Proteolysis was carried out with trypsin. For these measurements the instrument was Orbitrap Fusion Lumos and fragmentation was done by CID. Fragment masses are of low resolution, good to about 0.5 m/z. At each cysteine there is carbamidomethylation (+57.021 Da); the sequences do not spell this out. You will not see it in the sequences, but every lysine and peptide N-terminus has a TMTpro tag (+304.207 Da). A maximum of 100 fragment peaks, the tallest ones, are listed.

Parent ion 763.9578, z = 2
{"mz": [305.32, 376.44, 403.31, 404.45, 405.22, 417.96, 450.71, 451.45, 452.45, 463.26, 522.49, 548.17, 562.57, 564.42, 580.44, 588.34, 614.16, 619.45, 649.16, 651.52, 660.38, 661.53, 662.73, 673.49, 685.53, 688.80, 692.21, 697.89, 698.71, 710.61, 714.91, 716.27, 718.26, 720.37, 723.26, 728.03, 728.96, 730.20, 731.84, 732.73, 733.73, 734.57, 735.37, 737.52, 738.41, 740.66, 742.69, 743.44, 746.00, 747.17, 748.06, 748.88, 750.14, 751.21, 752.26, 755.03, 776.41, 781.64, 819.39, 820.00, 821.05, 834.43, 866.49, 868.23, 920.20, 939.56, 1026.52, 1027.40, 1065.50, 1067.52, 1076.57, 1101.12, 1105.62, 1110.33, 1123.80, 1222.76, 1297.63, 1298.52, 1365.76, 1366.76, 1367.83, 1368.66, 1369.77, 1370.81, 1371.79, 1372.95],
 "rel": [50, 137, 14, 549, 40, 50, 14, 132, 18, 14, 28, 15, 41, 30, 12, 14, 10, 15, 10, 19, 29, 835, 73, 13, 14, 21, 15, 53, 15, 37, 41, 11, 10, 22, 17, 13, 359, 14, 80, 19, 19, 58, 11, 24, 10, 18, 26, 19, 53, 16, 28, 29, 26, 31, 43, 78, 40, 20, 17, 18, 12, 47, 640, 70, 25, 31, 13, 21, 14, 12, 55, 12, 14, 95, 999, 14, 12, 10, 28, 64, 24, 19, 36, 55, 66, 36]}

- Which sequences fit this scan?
  1. VPSYDPLK [firm, 99%]

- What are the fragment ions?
  376.44 a1 | 404.45 b1 | 451.45 y1 | 452.45 y1 isotope | 562.57 y7++ | 564.42 y2 | 661.53 y3 | 662.73 y3 isotope | 755.03 precursor-H2O++ | 866.49 b5 | 939.56 y5 | 1076.57 b7 | 1123.80 y7

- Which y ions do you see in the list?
  y1, y2, y3, y5 and y7.

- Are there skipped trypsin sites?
  None present.